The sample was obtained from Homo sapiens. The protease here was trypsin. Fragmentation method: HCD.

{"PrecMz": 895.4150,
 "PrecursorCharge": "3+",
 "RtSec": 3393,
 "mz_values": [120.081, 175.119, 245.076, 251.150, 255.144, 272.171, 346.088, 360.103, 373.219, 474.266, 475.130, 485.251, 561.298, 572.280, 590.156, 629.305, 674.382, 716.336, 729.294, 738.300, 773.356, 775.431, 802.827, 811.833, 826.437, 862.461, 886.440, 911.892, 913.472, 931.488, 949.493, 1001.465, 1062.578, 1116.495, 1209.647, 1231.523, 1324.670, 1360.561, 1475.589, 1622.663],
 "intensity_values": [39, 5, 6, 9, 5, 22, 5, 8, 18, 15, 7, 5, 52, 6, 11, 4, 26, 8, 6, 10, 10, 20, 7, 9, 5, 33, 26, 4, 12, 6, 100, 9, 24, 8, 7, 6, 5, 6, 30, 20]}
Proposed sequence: HLSFSGSGIDDDEDFISSTISTTPR
Assignment confidence: firm
Runners-up: none close
Modified residues: none
Chemical formula: C114H174N30O45
Matched intensity: 95%
Backbone bonds with an ion: 22 of 24
Protein match: CD44 antigen (CD44, P16070)
Taxon: Homo sapiens
Fragment matches: y1 at 175.119 | y2 at 272.171 | y3 at 373.219 | y4 at 474.266 | y5 at 561.298 | y6 at 674.382 | y7 at 775.431 | y8 at 862.461 | y9 at 949.493 | y10 at 1062.578 | y11 at 1209.647 | y12 at 1324.670 | b2 at 251.150 | b4 at 485.251 | b5 at 572.280 | b6 at 629.305 | b7 at 716.336 | b8 at 773.356 | b9 at 886.440 | b10 at 1001.465 | b11 at 1116.495 | b12 at 1231.523 | b13 at 1360.561 | b14 at 1475.589 | b14^2 at 738.300 | b15 at 1622.663 | b15^2 at 811.833 | b17^2 at 911.892 | y2-NH3 at 255.144 | y9-H2O at 931.488 | b14-H2O^2 at 729.294 | b15-H2O^2 at 802.827 | int. DE at 245.076 | int. DDD at 346.088 | int. DDE at 360.103 | int. DDDE at 475.130 | immonium F at 120.081